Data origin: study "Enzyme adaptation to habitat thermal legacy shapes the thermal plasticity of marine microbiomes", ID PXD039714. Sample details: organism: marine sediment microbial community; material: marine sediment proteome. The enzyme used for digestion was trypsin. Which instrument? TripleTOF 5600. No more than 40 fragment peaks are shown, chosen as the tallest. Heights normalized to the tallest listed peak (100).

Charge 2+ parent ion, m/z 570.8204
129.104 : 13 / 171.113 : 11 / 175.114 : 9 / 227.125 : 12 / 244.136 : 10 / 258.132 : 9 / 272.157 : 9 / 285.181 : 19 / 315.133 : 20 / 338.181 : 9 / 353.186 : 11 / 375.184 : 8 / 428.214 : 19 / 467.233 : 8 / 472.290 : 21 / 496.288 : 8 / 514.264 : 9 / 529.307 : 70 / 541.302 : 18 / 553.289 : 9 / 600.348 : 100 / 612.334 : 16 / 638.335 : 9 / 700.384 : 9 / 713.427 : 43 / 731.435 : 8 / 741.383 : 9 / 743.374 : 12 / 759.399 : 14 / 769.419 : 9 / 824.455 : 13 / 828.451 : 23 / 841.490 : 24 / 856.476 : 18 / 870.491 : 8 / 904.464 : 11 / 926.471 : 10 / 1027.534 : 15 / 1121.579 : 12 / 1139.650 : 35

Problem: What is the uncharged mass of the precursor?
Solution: From (m/z − 1.00728) × 2 we get 1139.626 Da.

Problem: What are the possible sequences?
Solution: LGEQLAGPLSR, 99%

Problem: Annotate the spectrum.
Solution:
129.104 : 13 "?" / 171.113 : 11 "b2+" / 175.114 : 9 "?" / 227.125 : 12 "?" / 244.136 : 10 "y2-H2O+" / 258.132 : 9 "?" / 272.157 : 9 "a3+" / 285.181 : 19 "?" / 315.133 : 20 "?" / 338.181 : 9 "?" / 353.186 : 11 "?" / 375.184 : 8 "?" / 428.214 : 19 "b4+" / 467.233 : 8 "?" / 472.290 : 21 "y4+" / 496.288 : 8 "?" / 514.264 : 9 "?" / 529.307 : 70 "y5+" / 541.302 : 18 "b5+" / 553.289 : 9 "?" / 600.348 : 100 "y6+" / 612.334 : 16 "b6+" / 638.335 : 9 "?" / 700.384 : 9 "?" / 713.427 : 43 "y7+" / 731.435 : 8 "?" / 741.383 : 9 "?" / 743.374 : 12 "?" / 759.399 : 14 "?" / 769.419 : 9 "?" / 824.455 : 13 "y8-NH3+" / 828.451 : 23 "?" / 841.490 : 24 "y8+" / 856.476 : 18 "?" / 870.491 : 8 "?" / 904.464 : 11 "?" / 926.471 : 10 "?" / 1027.534 : 15 "y10+" / 1121.579 : 12 "?" / 1139.650 : 35 "?"